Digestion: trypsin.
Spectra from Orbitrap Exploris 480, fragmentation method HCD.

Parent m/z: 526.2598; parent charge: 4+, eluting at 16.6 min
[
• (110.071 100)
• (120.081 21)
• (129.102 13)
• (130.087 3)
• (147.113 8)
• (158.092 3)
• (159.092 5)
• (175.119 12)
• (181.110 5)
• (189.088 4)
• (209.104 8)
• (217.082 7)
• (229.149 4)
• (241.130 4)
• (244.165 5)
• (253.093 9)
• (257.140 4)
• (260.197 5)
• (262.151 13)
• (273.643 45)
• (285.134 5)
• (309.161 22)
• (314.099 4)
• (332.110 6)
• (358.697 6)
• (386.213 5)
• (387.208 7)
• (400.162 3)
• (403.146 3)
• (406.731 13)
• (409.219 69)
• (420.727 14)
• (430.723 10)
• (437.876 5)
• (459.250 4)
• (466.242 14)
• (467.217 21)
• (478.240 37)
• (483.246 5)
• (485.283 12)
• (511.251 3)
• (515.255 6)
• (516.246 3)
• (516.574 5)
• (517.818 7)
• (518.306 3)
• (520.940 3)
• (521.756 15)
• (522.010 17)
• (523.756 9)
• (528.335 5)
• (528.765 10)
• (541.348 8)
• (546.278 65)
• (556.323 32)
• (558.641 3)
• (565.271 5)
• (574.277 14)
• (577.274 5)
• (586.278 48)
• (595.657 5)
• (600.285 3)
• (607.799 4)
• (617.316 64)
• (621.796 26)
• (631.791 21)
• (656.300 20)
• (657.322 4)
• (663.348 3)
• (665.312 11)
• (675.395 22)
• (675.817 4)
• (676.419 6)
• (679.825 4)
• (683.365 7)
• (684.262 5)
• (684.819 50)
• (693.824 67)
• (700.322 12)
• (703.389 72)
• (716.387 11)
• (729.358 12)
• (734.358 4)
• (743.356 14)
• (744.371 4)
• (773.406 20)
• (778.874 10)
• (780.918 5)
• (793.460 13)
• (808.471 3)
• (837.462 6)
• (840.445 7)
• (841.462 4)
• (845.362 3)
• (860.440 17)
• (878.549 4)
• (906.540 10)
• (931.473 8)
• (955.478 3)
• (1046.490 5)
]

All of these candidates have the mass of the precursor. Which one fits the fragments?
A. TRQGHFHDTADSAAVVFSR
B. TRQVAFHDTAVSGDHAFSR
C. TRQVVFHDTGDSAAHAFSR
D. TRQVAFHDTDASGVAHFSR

D, sequence TRQVAFHDTDASGVAHFSR. b and y ion matches: 5 for A, 24 for B, 9 for C and 36 for D.

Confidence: 0.99
Fragment matches: 175.119 -> y1; 262.151 -> y2; 409.219 -> y3; 546.278 -> y4; 273.643 -> y4 2+; 617.316 -> y5; 309.161 -> y5 2+; 716.387 -> y6; 358.697 -> y6 2+; 773.406 -> y7; 387.208 -> y7 2+; 860.440 -> y8; 430.723 -> y8 2+; 931.473 -> y9; 466.242 -> y9 2+; 523.756 -> y10 2+; 574.277 -> y11 2+; 631.791 -> y12 2+; 700.322 -> y13 2+; 467.217 -> y13 3+; 386.213 -> b3; 485.283 -> b4; 556.323 -> b5; 703.389 -> b6; 840.445 -> b7; 420.727 -> b7 2+; 955.478 -> b8; 478.240 -> b8 2+; 528.765 -> b9 2+; 586.278 -> b10 2+; 621.796 -> b11 2+; 665.312 -> b12 2+; 693.824 -> b13 2+; 743.356 -> b14 2+; 778.874 -> b15 2+; 565.271 -> b16 3+; 158.092 -> y1-NH3; 600.285 -> y5-NH3; 241.130 -> b2-NH3; 577.274 -> b10-H2O 2+; 684.819 -> b13-H2O 2+; 734.358 -> b14-H2O 2+; 675.395 -> a6; 521.756 -> precursor-H2O 4+; 181.110 -> AH-CO internal; 189.088 -> DT-CO internal; 209.104 -> AH internal; 217.082 -> DT internal; 253.093 -> HD internal; 257.140 -> FH-CO internal; 285.134 -> FH internal; 314.099 -> DTD-H2O internal; 332.110 -> DTD internal; 400.162 -> FHD internal; 403.146 -> DTDA internal; 110.071 -> imm. H; 120.081 -> imm. F; 522.010 -> precursor-H2O 4+ M+1